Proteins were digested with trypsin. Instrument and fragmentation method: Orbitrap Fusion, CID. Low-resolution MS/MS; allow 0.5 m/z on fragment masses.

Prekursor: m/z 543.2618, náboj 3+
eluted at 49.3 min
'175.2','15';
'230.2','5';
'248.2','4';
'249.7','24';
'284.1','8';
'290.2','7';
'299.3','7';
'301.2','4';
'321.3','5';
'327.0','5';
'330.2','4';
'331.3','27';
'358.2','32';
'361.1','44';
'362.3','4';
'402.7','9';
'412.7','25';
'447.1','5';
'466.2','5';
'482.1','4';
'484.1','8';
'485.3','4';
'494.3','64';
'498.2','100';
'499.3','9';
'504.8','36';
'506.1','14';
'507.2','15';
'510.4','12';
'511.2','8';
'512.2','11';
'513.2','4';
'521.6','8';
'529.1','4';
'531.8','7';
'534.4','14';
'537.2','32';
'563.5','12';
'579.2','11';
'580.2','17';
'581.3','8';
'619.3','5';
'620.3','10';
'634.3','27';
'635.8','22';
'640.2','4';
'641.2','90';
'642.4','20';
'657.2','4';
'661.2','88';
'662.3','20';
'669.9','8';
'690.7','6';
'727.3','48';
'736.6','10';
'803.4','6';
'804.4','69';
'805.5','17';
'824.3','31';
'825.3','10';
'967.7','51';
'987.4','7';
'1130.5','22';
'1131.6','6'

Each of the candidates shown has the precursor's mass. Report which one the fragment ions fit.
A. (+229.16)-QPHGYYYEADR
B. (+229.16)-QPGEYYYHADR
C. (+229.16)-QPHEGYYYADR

B
In terms of matched b and y ions, the counts are 9 for A, 21 for B and 8 for C.

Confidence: near certain, 99%
Fragment ions: y1 (175.2) | y4++ (249.7) | y2 (290.2) | a1 (330.2) | y5++ (331.3) | b1 (358.2) | y3 (361.1) | y3 isotope (362.3) | b5++ (402.7) | y6++ (412.7) | b6++ or a3 (484.1) | y7++ (494.3) | y4 (498.2) | y4 isotope (499.3) | b3 (512.2) | b3 isotope (513.2) | precursor-H2O+++ (537.2) | b8++ (634.3) | y10++ (635.8) | b4 (641.2) | b4 isotope (642.4) | y5 (661.2) | y5 isotope (662.3) | b9++ (669.9) | b10++ (727.3) | b5 (804.4) | b5 isotope (805.5) | y6 (824.3) | y6 isotope (825.3) | y7 (987.4) | b7 (1130.5) | b7 isotope (1131.6)